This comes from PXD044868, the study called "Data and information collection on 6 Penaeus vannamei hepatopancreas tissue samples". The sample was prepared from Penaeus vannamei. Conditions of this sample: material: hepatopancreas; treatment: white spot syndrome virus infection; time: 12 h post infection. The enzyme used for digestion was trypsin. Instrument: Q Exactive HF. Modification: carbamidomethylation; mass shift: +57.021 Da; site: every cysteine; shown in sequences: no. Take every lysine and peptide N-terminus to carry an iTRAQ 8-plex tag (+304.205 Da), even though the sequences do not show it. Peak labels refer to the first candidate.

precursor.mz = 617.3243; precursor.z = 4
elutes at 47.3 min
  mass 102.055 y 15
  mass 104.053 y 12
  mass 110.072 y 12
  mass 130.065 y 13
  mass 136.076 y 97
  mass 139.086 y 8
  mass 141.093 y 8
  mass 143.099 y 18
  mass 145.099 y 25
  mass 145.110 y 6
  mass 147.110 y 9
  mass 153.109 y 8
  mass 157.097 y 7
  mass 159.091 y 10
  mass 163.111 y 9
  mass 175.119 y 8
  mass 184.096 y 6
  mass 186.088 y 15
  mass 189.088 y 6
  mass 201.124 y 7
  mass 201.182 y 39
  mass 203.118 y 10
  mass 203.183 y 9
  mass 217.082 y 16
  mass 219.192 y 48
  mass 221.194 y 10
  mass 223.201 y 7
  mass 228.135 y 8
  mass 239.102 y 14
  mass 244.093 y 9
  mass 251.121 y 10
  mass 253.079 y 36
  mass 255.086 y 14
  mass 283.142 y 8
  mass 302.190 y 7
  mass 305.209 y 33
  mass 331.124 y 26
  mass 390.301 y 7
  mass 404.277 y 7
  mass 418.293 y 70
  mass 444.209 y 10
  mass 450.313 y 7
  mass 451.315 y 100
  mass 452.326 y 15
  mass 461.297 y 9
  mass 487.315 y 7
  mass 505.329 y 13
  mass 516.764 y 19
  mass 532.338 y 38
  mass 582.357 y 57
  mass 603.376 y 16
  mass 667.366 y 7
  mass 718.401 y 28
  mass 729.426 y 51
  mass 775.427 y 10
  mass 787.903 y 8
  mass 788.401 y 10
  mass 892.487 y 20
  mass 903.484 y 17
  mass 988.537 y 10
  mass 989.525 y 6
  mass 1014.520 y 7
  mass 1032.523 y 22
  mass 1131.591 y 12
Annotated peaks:
- 102.055: immonium E
- 104.053: immonium M
- 136.076: immonium Y
- 186.088: internal-NA
- 189.088: internal-SE-CO
- 217.082: internal-SE
- 228.135: internal-NL
- 244.093: internal-EN
- 305.209: tag ion
- 331.124: internal-SEN
- 390.301: a1
- 418.293: b1
- 444.209: internal-QEVS
- 451.315: y1
- 532.338: b2
- 582.357: y2
- 603.376: b3
- 718.401: b4
- 729.426: y3
- 775.427: b5
- 892.487: y4
- 903.484: b6
- 988.537: y5-NH3
- 1014.520: b7-H2O
- 1032.523: b7
- 1131.591: b8
Assignment: INADGQEVSENLYFMK, probability 99%
Elemental formula: C95[13C]14H172N26[15N]2O34S; Calculated monoisotopic mass: 2465.2722 Da; Error: -1.7 ppm; Share of listed intensity explained: 60%; Bond coverage: 12 of 15; Neutral mass: 2465.268 Da